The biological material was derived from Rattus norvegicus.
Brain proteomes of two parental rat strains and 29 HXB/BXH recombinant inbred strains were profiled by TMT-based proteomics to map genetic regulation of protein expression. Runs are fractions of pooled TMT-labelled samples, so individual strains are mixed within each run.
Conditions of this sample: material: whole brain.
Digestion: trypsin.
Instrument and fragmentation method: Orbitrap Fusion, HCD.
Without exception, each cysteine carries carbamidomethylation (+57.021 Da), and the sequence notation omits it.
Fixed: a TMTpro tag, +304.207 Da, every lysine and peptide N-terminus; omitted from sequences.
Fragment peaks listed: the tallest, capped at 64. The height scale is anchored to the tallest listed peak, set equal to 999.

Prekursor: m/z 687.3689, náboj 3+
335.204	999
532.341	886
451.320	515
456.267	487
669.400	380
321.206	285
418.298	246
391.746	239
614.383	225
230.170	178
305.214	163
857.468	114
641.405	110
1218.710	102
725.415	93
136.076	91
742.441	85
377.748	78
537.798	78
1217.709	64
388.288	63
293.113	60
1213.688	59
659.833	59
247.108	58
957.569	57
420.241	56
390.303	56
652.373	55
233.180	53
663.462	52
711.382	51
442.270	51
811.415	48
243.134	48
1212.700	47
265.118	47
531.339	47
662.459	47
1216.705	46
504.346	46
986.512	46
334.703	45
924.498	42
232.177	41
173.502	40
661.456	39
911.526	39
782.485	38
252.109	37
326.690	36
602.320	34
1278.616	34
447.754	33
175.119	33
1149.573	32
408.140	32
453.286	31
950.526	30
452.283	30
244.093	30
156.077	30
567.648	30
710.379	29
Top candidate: INHLEYEDQYK, probability 99%
Error: -1.1 ppm | Cleavages seen: 10 of 10 | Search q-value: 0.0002 | Precursor neutral mass: 2059.085 Da | Residues whose order the peaks leave open: none
Peaks accounted for:
335.204	999 "b3++"
532.341	886 "b2"
451.320	515 "y1"
456.267	487 "b5++"
669.400	380 "b3"
321.206	285 "?"
418.298	246 "b1"
391.746	239 "b4++"
614.383	225 "y2"
230.170	178 "?"
305.214	163 "intact tag"
857.468	114 "y4"
641.405	110 "a3"
1218.710	102 "?"
725.415	93 "y3-NH3"
136.076	91 "imm. Y"
742.441	85 "y3"
377.748	78 "?"
537.798	78 "b6++"
1217.709	64 "?"
388.288	63 "?"
293.113	60 "internal-EY"
1213.688	59 "?"
659.833	59 "b8++"
247.108	58 "?"
957.569	57 "?"
420.241	56 "?"
390.303	56 "a1"
652.373	55 "b3-NH3"
233.180	53 "?"
663.462	52 "?"
711.382	51 "?"
442.270	51 "?"
811.415	48 "?"
243.134	48 "internal-LE"
1212.700	47 "?"
265.118	47 "internal-EY-CO"
531.339	47 "?"
662.459	47 "?"
1216.705	46 "?"
504.346	46 "a2"
986.512	46 "y5"
334.703	45 "?"
924.498	42 "?"
232.177	41 "?"
173.502	40 "?"
661.456	39 "?"
911.526	39 "b5"
782.485	38 "b4"
252.109	37 "internal-NH"
326.690	36 "b3-NH3++"
602.320	34 "b7++"
1278.616	34 "y7"
447.754	33 "b5-NH3++"
175.119	33 "?"
1149.573	32 "y6"
408.140	32 "internal-YED"
453.286	31 "?"
950.526	30 "?"
452.283	30 "?"
244.093	30 "internal-DQ"
156.077	30 "?"
567.648	30 "?"
710.379	29 "?"